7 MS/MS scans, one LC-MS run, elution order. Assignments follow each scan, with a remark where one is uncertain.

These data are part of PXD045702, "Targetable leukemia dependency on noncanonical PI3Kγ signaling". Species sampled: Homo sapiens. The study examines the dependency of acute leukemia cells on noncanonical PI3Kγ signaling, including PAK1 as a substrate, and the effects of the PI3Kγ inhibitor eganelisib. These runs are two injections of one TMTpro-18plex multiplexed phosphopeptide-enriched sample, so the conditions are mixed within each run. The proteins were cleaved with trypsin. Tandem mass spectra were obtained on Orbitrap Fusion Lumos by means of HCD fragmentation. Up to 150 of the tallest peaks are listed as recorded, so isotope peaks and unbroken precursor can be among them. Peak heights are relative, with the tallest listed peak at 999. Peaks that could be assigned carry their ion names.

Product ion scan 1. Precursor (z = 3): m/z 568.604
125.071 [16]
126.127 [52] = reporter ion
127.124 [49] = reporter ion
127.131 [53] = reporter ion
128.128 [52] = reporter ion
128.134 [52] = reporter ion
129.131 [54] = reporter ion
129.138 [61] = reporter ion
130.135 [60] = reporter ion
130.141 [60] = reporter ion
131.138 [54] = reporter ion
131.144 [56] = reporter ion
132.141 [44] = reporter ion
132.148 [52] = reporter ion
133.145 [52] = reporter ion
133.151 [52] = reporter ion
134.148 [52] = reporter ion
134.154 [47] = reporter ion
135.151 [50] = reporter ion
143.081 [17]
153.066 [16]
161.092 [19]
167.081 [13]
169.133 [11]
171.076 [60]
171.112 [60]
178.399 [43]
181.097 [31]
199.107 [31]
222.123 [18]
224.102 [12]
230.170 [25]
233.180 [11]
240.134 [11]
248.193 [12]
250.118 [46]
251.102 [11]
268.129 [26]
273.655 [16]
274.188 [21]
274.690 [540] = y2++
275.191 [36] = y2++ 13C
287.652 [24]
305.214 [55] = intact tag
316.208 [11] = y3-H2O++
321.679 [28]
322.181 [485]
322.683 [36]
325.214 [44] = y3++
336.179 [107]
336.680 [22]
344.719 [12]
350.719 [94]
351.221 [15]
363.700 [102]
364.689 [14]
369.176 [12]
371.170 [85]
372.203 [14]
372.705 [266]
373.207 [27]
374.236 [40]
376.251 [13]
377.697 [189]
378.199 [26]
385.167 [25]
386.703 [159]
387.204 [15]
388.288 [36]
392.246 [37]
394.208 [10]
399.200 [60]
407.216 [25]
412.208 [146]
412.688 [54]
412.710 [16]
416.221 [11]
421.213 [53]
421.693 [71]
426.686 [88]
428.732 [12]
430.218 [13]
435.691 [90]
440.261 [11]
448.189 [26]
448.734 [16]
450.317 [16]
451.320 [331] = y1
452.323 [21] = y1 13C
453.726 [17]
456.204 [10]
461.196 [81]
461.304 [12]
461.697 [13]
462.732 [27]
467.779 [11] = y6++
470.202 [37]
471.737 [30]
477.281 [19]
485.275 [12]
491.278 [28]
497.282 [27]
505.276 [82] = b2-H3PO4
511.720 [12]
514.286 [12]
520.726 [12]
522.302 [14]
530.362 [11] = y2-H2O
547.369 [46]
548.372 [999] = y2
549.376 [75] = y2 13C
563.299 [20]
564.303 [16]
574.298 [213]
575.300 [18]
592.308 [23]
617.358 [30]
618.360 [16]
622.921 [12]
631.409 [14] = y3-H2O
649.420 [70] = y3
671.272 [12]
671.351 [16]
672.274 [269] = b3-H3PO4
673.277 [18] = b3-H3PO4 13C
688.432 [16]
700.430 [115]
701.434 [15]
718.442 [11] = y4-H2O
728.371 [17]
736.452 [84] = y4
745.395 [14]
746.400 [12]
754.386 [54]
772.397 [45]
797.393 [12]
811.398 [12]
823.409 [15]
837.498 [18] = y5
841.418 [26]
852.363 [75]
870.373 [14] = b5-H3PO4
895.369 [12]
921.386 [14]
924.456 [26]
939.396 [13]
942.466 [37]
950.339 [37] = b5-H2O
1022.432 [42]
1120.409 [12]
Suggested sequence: [TMTpro]-S[Phospho]MS[Phospho]PTSTPK[TMTpro]
How sure: high
Also possible: nothing close
Intensity explained: 45%; Bonds covered: 6 of 8

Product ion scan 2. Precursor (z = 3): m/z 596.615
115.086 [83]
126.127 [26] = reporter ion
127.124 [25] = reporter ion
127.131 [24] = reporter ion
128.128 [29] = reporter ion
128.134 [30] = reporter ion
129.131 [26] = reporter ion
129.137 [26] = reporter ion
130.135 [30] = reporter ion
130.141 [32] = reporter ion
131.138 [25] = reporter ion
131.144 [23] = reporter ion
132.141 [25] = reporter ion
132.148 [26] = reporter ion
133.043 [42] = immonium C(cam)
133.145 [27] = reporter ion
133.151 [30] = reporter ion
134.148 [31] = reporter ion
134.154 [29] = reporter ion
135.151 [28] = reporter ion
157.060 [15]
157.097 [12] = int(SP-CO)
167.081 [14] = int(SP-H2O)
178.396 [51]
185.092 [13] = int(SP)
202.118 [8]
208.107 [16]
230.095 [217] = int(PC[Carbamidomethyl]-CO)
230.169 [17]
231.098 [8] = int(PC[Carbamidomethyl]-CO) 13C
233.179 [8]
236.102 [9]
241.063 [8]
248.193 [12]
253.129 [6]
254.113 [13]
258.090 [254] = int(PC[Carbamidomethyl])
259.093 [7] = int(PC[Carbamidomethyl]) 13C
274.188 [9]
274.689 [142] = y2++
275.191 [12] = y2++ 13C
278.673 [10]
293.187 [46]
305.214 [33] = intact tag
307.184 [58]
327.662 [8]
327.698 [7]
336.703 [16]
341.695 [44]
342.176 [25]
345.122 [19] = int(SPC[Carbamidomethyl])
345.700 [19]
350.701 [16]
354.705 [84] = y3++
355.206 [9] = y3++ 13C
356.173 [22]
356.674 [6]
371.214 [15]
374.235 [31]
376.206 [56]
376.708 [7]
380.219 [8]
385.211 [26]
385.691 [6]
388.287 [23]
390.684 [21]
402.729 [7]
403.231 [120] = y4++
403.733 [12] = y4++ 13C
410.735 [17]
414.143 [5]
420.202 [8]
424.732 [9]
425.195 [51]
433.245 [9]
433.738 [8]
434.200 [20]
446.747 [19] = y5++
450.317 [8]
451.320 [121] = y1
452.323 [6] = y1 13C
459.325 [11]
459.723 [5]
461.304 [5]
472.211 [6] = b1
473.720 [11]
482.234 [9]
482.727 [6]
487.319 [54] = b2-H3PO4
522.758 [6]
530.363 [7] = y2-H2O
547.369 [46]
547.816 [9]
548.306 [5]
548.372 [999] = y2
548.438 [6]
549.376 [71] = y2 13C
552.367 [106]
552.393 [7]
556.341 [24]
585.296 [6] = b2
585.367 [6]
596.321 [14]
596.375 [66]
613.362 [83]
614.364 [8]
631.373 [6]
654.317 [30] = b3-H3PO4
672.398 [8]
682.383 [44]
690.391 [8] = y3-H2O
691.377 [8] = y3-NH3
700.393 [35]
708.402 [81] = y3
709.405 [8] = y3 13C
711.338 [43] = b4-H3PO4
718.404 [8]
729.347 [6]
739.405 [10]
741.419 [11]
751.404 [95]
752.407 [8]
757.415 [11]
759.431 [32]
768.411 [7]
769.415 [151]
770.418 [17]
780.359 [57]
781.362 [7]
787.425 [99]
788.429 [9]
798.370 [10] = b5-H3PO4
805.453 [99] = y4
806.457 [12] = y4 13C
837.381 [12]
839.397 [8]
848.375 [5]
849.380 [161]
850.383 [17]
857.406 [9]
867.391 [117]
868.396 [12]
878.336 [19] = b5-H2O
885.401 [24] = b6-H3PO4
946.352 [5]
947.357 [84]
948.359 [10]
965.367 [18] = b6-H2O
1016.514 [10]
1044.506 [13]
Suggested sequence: [TMTpro]-S[Phospho]LS[Phospho]GSSPC[Carbamidomethyl]PK[TMTpro]
How sure: high
Also possible: nothing close
Intensity explained: 57%; Bonds covered: 7 of 9

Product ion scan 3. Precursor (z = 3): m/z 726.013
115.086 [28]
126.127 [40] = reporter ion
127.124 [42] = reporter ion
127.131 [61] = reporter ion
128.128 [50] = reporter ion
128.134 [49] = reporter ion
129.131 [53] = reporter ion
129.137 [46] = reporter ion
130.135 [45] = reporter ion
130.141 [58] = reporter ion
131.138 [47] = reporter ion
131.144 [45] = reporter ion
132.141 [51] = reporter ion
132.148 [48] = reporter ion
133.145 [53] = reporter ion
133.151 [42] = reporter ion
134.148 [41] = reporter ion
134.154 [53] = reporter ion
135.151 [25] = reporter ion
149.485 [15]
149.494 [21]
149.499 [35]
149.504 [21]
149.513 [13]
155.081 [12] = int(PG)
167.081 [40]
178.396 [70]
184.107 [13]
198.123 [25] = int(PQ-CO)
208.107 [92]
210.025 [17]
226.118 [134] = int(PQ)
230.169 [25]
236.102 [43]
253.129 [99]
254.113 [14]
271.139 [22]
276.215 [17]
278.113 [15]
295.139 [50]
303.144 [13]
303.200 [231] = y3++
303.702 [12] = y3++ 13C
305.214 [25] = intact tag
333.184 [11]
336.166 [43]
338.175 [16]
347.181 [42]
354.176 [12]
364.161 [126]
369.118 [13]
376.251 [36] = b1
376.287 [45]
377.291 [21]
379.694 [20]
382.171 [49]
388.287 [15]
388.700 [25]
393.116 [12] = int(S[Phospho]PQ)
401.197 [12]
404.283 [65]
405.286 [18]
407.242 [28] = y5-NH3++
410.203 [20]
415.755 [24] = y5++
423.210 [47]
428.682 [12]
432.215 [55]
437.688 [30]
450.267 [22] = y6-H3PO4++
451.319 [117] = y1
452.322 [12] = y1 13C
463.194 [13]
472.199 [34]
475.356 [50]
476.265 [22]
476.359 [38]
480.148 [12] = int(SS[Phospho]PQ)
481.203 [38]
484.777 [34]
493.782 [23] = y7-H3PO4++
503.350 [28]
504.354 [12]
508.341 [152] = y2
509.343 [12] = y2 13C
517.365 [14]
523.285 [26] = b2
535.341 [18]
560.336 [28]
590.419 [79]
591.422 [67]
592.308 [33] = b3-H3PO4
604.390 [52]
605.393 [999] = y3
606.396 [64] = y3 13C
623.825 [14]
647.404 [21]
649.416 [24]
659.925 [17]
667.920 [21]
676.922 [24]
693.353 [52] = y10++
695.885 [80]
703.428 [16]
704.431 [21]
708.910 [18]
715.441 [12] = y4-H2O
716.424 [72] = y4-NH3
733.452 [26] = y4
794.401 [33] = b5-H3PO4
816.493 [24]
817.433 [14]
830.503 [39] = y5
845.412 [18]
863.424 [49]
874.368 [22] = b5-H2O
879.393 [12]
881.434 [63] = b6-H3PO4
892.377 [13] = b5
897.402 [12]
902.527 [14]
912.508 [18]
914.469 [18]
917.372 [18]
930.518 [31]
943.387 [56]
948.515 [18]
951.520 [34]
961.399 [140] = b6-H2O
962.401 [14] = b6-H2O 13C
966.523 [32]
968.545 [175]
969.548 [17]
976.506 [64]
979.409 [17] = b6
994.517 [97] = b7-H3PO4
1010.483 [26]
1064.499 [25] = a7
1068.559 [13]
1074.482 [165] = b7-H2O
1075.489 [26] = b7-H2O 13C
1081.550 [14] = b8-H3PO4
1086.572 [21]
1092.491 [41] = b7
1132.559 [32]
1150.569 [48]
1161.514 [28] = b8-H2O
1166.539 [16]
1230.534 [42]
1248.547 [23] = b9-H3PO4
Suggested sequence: [TMTpro]-AM[Oxidation]S[Phospho]TTSISS[Phospho]PQPGK[TMTpro]
How sure: medium
Also possible: [TMTpro]-AM[Oxidation]ST[Phospho]TSISS[Phospho]PQPGK[TMTpro], very low
The site of the modification is ambiguous.

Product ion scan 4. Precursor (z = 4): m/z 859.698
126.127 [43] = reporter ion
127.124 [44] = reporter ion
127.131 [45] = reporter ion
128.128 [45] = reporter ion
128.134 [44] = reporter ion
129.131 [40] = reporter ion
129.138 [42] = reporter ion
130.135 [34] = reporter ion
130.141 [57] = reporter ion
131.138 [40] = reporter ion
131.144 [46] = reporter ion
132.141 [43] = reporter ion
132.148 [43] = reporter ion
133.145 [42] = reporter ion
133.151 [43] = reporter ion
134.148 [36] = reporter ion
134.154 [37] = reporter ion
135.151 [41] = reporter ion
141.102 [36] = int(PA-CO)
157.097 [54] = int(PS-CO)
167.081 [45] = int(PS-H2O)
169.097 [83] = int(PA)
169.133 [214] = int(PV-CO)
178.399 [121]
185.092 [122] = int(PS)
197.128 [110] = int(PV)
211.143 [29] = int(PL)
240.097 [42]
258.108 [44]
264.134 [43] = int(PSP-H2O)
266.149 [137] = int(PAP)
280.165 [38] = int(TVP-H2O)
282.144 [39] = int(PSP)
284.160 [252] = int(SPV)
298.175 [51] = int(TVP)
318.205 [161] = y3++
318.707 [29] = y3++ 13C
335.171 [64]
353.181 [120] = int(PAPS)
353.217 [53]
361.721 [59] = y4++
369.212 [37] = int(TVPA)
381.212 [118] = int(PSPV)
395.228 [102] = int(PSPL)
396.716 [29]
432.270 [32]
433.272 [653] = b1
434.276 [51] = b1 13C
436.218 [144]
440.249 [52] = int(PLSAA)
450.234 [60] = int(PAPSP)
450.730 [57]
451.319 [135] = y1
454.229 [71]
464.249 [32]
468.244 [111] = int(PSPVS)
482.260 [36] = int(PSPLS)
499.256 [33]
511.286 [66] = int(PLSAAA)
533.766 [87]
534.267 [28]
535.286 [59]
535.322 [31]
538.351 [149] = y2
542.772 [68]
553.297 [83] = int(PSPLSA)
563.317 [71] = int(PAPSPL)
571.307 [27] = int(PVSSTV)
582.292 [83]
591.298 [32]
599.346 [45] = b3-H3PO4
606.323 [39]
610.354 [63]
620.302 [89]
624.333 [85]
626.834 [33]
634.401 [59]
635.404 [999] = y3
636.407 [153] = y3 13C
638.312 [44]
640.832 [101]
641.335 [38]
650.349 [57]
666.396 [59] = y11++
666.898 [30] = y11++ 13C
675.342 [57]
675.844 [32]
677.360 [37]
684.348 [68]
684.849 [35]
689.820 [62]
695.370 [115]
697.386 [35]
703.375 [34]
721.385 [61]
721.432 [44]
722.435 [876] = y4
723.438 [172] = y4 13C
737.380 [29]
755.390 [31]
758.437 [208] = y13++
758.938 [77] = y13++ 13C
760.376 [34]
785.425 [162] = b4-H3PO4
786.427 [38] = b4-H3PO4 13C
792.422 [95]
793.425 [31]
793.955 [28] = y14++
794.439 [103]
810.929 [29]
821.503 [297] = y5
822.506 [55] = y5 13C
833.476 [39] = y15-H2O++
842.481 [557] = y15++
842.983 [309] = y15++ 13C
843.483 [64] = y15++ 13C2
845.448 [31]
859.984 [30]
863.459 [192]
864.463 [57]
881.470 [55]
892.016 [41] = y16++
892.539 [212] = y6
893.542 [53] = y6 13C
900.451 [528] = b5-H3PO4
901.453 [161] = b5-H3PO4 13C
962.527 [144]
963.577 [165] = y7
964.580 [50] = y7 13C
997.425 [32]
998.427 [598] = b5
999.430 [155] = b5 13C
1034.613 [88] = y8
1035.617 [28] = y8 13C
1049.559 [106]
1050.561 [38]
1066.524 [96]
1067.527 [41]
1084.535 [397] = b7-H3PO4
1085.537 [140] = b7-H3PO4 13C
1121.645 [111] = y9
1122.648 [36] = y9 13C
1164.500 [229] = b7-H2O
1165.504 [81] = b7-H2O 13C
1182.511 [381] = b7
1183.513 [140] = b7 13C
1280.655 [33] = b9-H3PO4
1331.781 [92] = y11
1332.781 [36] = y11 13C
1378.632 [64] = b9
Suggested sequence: [TMTpro]-QPS[Phospho]WDPSPVSSTVPAPSPLSAAAVSPSK[TMTpro]
How sure: high
Also possible: nothing close
Intensity explained: 78%; Bonds covered: 18 of 27

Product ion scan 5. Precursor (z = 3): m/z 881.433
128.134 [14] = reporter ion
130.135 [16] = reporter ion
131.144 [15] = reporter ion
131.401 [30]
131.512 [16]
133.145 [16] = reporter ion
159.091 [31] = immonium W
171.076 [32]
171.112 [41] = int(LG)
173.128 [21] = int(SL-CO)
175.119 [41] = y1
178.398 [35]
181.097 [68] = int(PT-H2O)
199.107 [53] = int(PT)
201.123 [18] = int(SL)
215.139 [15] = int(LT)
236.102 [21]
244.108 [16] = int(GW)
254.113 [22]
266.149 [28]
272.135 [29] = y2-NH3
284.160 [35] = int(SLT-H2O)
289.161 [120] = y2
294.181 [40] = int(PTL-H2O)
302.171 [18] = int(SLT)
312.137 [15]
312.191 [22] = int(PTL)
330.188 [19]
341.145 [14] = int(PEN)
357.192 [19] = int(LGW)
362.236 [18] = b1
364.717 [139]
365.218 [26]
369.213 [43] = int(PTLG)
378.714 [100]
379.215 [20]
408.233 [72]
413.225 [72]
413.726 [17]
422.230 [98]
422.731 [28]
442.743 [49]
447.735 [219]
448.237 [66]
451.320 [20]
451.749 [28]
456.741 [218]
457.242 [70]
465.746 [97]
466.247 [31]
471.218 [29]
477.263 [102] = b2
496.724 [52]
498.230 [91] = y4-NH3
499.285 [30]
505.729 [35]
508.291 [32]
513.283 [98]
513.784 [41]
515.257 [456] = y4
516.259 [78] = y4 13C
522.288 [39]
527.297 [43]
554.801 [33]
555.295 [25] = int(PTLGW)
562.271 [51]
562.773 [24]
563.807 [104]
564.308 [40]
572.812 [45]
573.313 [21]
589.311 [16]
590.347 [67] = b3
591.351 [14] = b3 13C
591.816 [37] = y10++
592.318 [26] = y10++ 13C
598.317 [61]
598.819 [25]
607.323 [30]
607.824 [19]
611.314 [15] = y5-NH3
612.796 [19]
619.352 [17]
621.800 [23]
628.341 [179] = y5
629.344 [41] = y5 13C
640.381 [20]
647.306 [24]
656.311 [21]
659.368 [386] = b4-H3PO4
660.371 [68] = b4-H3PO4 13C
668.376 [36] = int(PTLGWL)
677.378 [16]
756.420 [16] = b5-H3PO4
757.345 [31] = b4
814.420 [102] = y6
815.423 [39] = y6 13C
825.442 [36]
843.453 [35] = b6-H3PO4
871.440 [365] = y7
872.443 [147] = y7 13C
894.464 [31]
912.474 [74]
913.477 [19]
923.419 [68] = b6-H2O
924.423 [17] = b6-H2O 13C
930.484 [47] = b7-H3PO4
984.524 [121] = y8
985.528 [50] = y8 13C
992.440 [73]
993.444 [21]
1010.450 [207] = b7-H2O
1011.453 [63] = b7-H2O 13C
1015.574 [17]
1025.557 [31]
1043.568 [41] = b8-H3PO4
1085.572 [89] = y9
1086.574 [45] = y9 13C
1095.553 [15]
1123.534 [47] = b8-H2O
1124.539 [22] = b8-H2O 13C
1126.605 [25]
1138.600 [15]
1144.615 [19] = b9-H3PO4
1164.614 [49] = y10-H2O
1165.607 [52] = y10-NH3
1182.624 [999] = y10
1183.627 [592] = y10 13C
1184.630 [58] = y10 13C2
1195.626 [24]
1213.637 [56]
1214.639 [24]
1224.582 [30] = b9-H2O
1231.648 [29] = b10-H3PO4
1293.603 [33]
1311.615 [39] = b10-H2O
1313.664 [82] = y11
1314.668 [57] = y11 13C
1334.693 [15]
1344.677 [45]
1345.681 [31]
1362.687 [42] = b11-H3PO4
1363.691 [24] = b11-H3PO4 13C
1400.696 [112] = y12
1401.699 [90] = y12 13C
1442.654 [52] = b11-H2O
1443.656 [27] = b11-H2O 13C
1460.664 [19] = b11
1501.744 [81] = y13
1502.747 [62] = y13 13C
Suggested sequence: [TMTpro]-GDLS[Phospho]PSSLTSMPTLGWLPENR
How sure: high
Also possible: nothing close
Intensity explained: 67%; Bonds covered: 16 of 20

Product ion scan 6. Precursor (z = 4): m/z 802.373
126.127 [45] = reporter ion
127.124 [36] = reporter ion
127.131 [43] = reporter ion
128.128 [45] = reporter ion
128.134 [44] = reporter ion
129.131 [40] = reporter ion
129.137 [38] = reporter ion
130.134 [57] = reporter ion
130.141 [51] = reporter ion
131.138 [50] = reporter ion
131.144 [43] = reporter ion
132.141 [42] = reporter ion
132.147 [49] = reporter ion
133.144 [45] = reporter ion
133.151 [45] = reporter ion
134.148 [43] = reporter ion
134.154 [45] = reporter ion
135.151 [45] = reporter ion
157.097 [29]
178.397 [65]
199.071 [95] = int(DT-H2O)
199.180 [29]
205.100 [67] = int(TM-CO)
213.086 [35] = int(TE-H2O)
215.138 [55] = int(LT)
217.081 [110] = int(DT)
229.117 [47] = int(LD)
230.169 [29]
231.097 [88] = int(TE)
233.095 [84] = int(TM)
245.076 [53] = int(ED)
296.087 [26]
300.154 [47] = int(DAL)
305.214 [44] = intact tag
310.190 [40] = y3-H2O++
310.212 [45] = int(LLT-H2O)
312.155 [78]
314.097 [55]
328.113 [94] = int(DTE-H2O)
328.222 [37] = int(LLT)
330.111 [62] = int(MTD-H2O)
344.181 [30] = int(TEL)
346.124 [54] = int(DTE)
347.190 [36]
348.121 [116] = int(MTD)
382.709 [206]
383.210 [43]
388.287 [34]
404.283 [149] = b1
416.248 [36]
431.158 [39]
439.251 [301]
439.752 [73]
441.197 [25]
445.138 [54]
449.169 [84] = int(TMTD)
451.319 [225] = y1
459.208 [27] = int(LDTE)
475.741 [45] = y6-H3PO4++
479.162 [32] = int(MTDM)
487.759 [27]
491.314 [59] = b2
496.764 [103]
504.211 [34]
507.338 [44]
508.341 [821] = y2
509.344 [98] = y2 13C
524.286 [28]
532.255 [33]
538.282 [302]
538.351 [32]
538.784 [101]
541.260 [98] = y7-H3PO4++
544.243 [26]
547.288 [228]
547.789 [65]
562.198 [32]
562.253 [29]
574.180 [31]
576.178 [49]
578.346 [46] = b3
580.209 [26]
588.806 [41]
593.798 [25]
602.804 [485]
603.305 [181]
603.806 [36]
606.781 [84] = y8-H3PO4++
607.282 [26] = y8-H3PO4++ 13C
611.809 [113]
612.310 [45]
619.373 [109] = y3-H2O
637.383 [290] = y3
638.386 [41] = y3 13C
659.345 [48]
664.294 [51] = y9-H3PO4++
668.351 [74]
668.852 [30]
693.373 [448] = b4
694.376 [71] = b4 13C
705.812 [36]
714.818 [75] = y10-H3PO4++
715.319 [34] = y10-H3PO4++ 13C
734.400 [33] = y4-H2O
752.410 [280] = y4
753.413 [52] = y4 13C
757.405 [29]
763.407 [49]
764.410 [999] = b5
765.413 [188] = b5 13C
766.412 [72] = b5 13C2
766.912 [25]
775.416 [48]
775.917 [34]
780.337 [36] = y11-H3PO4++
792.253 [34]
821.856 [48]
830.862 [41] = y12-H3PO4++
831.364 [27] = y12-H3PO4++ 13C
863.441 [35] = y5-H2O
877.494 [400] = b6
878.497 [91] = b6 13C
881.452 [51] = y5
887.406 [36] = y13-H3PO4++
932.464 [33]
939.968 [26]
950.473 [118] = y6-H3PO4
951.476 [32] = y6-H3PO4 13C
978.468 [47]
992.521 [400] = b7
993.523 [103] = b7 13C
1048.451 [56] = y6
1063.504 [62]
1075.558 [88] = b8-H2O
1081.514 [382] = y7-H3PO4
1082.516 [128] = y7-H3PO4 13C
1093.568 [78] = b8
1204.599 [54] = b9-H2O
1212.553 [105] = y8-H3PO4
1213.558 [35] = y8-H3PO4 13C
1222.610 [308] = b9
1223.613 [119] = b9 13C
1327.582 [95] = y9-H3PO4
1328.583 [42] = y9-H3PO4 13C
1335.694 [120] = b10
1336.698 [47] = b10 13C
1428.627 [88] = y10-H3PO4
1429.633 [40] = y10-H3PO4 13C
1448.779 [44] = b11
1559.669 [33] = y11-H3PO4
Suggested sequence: [TMTpro]-VSSDALDTELLTMTDMMS[Phospho]EDEGK[TMTpro]
How sure: high
Also possible: nothing close
Intensity explained: 71%; Bonds covered: 17 of 22

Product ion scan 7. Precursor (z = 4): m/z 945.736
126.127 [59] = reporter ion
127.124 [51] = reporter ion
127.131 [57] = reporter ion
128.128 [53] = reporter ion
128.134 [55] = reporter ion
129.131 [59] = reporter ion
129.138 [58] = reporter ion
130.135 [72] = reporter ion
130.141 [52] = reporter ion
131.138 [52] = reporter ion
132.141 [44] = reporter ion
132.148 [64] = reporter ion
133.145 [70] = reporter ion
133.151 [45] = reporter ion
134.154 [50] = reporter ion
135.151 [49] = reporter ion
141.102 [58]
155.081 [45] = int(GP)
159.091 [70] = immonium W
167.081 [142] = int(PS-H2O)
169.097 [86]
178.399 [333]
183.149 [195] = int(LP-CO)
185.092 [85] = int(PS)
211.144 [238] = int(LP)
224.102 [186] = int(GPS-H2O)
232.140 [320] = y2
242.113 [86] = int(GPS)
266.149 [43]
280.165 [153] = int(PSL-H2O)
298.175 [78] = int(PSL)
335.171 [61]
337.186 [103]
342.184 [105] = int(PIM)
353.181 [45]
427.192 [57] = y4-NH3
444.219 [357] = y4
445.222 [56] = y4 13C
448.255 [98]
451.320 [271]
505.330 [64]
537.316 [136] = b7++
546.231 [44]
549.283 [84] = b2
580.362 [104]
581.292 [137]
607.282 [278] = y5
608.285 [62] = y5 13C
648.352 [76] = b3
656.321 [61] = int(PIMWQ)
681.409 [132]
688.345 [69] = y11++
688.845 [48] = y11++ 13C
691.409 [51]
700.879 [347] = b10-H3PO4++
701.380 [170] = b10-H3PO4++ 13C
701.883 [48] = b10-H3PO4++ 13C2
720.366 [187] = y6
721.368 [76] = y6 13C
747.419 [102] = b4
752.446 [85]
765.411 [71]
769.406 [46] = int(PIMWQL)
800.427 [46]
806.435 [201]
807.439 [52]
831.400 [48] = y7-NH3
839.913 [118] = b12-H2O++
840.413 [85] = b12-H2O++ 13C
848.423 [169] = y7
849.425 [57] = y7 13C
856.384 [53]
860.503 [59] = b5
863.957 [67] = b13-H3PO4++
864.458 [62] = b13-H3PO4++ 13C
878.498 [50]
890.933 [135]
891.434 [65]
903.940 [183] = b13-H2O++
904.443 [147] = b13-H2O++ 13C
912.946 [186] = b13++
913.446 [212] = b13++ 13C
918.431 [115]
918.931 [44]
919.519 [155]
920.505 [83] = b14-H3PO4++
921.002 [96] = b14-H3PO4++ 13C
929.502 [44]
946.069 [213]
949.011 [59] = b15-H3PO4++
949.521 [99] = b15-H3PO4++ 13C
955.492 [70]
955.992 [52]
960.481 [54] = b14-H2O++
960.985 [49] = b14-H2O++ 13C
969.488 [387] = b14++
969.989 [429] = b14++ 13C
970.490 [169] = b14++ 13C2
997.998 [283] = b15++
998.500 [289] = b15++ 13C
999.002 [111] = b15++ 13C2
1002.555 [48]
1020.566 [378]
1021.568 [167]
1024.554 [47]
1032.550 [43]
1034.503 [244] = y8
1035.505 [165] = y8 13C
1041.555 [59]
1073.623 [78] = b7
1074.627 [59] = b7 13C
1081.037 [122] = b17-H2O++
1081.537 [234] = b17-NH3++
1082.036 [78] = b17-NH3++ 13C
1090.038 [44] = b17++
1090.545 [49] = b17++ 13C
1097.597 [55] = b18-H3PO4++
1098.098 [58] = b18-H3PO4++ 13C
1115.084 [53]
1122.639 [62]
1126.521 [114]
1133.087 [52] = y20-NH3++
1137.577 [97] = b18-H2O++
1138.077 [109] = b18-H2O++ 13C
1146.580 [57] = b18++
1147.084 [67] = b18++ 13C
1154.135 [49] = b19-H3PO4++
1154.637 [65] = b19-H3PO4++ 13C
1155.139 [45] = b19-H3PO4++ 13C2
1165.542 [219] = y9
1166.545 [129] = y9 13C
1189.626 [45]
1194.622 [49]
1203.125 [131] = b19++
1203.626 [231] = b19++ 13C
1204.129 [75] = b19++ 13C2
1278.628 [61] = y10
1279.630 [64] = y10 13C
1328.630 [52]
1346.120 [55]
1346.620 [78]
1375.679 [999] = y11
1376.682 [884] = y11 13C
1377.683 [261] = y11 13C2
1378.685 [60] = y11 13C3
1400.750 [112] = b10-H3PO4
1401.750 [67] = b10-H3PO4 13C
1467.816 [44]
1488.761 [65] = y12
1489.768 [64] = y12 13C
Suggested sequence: [TMTpro]-EDVVLGRPM[Oxidation]T[Phospho]PTQIGPSLLPIMWQLYPDGR
How sure: high
Also possible: nothing close
Intensity explained: 76%; Bonds covered: 19 of 29